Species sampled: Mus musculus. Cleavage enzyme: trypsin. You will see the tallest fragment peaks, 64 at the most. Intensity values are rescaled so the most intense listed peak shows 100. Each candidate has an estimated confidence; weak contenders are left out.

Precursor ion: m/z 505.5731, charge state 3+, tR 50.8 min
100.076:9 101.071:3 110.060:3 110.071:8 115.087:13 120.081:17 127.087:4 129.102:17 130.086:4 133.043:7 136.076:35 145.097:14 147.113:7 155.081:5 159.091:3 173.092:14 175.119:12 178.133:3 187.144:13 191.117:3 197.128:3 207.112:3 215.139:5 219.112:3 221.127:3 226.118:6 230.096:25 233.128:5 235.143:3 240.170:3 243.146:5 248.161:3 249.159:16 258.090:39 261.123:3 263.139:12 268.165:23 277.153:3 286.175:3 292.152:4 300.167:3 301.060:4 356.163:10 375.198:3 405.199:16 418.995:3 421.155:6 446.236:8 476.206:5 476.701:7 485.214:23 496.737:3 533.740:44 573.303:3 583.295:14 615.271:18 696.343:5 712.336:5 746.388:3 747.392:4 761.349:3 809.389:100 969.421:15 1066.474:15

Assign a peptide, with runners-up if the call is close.
ATIYPC[Carbamidomethyl]PEHAAER
Estimated probability: 0.99

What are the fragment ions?
175.12 [y1 +R], 375.20 [y3 +AE], 446.24 [y4 +A], 583.30 [y5 +H], 292.15 [y5 2+], 712.34 [y6 +E], 809.39 [y7 +P], 405.20 [y7 2+], 969.42 [y8 +C[Carbamidomethyl]], 485.21 [y8 2+], 1066.47 [y9 +P], 533.74 [y9 2+], 615.27 [y10 2+ +Y], 173.09 [b2 +AT], 286.18 [b3 +I], 476.21 [y8-H2O 2+], 476.70 [y8-NH3 2+], 155.08 [b2-H2O], 268.17 [b3-H2O], 145.10 [a2], 187.14 [int TI-CO], 197.13 [int TI-H2O], 215.14 [int TI], 230.10 [int PC[Carbamidomethyl]-CO], 233.13 [int YP-CO], 249.16 [int IY-CO], 258.09 [int PC[Carbamidomethyl]], 261.12 [int YP], 277.15 [int IY], 421.16 [int YPC[Carbamidomethyl]], 110.07 [immonium H], 133.04 [immonium C(cam)], 136.08 [immonium Y]

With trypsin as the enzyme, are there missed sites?
Zero missed sites.

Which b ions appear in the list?
b2 and b3.

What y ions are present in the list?
y1, y3, y4, y5, y6, y7, y8, y9 and y10.

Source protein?
V-type proton ATPase 116 kDa subunit a 4 (Atp6v0a4, Q920R6), residues 244 to 256.